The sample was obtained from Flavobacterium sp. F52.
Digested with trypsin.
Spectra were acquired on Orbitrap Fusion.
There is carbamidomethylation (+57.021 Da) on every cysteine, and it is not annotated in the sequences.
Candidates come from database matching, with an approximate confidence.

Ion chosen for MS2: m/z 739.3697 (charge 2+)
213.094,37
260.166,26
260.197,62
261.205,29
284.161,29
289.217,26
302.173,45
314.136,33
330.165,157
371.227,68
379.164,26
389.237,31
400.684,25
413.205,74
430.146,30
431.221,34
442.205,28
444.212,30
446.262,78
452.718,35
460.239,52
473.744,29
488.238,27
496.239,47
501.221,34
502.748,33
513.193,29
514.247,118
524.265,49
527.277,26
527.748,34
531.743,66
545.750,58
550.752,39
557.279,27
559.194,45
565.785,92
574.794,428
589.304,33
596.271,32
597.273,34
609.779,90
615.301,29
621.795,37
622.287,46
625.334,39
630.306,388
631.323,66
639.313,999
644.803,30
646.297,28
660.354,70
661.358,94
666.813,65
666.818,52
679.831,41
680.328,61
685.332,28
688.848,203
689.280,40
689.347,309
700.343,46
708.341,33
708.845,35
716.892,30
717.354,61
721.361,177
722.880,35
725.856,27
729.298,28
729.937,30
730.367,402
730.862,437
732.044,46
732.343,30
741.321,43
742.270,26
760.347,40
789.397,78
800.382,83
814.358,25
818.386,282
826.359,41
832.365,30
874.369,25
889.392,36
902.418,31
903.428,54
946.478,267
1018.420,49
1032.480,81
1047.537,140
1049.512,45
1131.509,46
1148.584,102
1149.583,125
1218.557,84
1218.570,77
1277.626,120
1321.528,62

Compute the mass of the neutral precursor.
1476.725 Da = 2 × (m/z − 1.00728).

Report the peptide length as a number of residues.
It contains 13 residues.

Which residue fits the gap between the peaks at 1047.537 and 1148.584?
The match is threonine (T): gap 101.047, residue mass 101.048.

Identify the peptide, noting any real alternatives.
#1 TVETTKENEGEIK	almost certain, 99%

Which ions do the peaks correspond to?
260.197,y2
302.173,a3
330.165,b3
371.227,y3-H2O
389.237,y3
413.205,b4-H2O
431.221,b4
446.262,y4
460.239,int(ETTK)
473.744,y8++
514.247,b5-H2O
524.265,y9++
565.785,y10-H2O++
574.794,y10++
609.779,b11++
630.306,y11-H2O++
639.313,y11++
660.354,b6
679.831,y12-H2O++
680.328,y12-NH3++
688.848,y12++
689.347,y6
730.367,prec-H2O++
730.862,prec-NH3++
789.397,b7
800.382,y7-H2O
818.386,y7
903.428,b8
946.478,y8
1032.480,b9
1047.537,y9
1148.584,y10
1149.583,y10 iso1
1218.557,b11
1277.626,y11

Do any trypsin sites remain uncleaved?
Yes: after K6 (1 in all).

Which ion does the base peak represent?
The peak at m/z 639.313 belongs to y11++, i.e. the last 11 residues (ETTKENEGEIK), charge 2+.

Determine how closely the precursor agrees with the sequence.
Calc. m/z 739.3727, error -4.0 ppm.

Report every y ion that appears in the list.
y2, y3, y4, y6, y7, y8, y9, y10, y11 and y12.